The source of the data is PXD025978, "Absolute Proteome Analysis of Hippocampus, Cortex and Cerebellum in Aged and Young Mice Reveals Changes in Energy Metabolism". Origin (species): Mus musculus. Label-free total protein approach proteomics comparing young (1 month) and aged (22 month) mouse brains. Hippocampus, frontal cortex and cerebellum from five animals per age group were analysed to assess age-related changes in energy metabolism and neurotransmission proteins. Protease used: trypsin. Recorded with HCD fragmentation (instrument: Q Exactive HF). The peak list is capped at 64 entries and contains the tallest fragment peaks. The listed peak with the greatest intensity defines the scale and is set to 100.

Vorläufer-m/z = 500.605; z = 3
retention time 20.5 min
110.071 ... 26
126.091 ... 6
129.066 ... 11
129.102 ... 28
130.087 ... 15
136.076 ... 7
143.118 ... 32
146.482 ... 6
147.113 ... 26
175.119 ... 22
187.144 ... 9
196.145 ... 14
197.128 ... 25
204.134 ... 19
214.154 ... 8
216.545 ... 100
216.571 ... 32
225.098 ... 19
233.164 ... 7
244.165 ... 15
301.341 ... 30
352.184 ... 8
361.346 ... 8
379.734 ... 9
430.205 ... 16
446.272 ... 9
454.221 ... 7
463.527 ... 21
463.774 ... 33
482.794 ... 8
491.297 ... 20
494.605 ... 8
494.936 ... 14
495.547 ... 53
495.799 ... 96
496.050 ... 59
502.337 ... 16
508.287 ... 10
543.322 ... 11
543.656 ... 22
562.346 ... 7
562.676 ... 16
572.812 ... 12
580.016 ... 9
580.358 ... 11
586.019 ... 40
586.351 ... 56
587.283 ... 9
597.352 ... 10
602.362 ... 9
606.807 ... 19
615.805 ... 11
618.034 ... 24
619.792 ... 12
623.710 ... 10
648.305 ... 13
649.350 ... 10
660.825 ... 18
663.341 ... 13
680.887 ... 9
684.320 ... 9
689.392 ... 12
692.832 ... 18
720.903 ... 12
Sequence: AGAREGAERGVSAIR
Certainty: 90%
Other candidates: -
Mods: none
Calculated monoisotopic mass: 1498.7964 Da
Explained intensity: 10%
Species: Mus musculus
Observed mass: 1498.793 Da
Residues whose order the peaks leave open: A1-G2, A3-R4, G6-E8, G10-V11, S12-A13
Assigned peaks: y1 (175.119); y4 (446.272); y6 (602.362); y7²⁺ (379.734); y10²⁺ (508.287); y11²⁺ (572.812); b2 (129.066); b13²⁺ (606.807); parent-H2O³⁺ (494.605); parent-NH3³⁺ (494.936)